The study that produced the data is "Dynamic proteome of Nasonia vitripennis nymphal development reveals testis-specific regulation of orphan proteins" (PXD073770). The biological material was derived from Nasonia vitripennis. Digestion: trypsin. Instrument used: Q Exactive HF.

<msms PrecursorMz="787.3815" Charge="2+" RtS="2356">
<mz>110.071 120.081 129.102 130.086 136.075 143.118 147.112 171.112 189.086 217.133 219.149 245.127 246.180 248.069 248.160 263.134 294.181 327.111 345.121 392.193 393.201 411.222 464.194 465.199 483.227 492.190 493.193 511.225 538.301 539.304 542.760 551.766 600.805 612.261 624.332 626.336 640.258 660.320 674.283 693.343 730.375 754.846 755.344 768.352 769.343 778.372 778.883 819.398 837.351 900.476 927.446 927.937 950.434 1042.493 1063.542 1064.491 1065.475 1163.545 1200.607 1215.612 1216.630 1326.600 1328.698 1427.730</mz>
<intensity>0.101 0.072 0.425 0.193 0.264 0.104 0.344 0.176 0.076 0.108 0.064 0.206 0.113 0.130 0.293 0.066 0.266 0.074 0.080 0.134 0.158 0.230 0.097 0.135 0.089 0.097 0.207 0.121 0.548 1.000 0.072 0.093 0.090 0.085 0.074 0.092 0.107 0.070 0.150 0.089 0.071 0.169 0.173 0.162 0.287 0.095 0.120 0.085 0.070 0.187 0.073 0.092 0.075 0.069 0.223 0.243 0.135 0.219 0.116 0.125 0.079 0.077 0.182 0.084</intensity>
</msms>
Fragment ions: 147.112 is y1 +K; 248.160 is y2 +T; 411.222 is y3 +Y; 624.332 is y5 +NV; 900.476 is y7 +YL; 1063.542 is y8 +Y; 1200.607 is y9 +H; 600.805 is y9++; 693.343 is y11++ +GQ; 189.086 is b2 +ST; 511.225 is b5 +GQH; 674.283 is b6 +Y; 837.351 is b7 +Y; 950.434 is b8 +L; 1163.545 is b10 +NV; 1326.600 is b11 +Y; 129.102 is y1-H2O; 130.086 is y1-NH3; 483.227 is a5; 778.372 is parent-H2O++; 464.194 is internal-HYY; 110.071 is imm. H; 136.075 is imm. Y
Call: STGQHYYLNVYTK
Chance of being right: 90%
Bonds covered: 9 of 12 | Protein match: Peptidyl-prolyl cis-trans isomerase (100113537, A0A7M7R1T5) | Organism: Nasonia vitripennis